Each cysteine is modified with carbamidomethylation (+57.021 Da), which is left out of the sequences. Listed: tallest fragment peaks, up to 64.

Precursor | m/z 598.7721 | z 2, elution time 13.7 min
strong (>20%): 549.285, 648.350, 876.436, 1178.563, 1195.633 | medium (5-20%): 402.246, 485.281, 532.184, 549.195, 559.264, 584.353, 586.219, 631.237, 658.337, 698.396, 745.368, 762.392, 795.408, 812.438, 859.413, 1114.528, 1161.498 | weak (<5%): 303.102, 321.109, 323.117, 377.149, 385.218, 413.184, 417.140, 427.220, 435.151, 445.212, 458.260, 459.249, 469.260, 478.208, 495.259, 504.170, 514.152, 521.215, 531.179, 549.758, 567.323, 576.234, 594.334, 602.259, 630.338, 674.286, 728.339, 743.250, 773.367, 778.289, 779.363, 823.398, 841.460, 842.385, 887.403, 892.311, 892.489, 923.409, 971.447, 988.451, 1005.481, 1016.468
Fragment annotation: 321.109: b2, 385.218: y3-17, 402.246: y3, 417.140: b3-18, 435.151: b3, 485.281: y4-64, 531.179: b4-18, 549.195: b4, 549.285: y4, 584.353: y5-64, 631.237: b5-17, 648.350: y5, 698.396: y6-64, 745.368: y6-17, 762.392: y6, 812.438: y7-64, 859.413: y7-17, 876.436: y7, 892.311: b7-17, 988.451: y8-17, 1005.481: y8
Peptide call: [Formyl]-YENNVM[Oxidation]NIR
Probability: 0.85
Lower-ranked matches: something unlisted (0.15)
Calculated mass: 1195.5292 Da
Mass error: +0.4 ppm
Backbone bonds with an ion: 6 of 8
Precursor neutral mass: 1195.530 Da

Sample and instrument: The sample material stems from Mus musculus. Recorded for this sample: extract: BONCAT-labelled protein enrichment (DBCO beads). Enzyme used for proteolysis: trypsin. The experiment used timsTOF Pro as its mass spectrometer.